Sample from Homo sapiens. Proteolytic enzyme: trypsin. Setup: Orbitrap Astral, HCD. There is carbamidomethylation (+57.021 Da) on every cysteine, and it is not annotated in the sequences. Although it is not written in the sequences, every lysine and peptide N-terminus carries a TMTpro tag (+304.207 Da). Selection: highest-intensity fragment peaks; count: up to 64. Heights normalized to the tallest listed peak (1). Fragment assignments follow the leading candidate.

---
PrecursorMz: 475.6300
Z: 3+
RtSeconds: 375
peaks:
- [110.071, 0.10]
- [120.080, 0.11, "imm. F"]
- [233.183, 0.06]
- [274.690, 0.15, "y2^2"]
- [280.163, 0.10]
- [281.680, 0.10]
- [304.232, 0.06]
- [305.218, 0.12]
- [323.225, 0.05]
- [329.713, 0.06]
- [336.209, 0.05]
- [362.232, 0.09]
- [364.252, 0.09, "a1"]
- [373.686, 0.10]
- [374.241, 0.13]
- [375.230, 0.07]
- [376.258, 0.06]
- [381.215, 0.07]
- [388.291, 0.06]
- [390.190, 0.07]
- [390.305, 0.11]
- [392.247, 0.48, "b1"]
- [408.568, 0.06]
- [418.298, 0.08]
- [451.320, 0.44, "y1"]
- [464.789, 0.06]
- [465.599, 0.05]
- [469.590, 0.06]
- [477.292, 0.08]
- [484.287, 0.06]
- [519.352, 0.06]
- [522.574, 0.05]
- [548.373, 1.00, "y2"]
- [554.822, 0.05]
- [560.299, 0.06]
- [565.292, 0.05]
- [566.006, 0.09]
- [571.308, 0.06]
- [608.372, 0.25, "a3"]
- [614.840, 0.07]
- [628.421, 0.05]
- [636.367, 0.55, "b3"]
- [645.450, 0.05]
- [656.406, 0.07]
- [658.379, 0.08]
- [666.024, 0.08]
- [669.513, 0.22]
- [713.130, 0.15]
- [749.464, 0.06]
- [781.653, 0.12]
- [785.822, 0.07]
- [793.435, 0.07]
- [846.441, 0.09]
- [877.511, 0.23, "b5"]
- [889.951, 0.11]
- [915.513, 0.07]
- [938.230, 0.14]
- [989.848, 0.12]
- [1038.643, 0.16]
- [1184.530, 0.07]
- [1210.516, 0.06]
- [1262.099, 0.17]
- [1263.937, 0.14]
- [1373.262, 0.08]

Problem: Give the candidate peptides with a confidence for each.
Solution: SPFLQPK
Conf.: 0.95
Other contenders: none

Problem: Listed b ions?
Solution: b1, b3 and b5.

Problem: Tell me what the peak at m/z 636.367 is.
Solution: The ion at m/z 636.367 is b3, corresponding to the first 3 residues (SPF), charge 1+.

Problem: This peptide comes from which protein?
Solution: FYVE and coiled-coil domain-containing protein 1 (FYCO1, Q9BQS8), residues 139 to 145.

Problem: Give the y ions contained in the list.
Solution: y1 and y2.